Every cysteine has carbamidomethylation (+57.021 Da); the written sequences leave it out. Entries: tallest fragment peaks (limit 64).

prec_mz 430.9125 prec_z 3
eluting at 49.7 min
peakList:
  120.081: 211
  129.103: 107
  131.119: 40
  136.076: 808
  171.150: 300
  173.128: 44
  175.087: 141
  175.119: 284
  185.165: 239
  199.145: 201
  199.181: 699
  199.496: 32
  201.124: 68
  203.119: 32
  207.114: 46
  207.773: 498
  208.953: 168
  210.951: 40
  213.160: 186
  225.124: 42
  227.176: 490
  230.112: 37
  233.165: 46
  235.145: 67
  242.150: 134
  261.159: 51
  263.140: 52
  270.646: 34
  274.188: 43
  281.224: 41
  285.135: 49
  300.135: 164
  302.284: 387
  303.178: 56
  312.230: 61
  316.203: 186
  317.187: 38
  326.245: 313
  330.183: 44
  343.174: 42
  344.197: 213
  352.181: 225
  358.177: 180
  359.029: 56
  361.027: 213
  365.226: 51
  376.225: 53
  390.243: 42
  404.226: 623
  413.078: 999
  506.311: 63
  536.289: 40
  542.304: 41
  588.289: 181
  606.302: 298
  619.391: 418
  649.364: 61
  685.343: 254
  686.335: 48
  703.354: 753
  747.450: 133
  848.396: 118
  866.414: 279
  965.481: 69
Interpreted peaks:
mz,ion
199.181,a2
227.176,b2
326.245,b3
175.119,y1
747.450,b6
965.481,y7
365.226,b6-H2O++
207.114,y3++
Top candidate: LLVHQRMHTR [80%]
Measured neutral mass: 1289.716 Da

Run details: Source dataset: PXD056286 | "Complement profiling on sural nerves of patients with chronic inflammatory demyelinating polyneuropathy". The sample is from Homo sapiens. The sample: material: sural nerve. Proteolytic enzyme: trypsin. How were the spectra acquired? On Q Exactive HF, using HCD.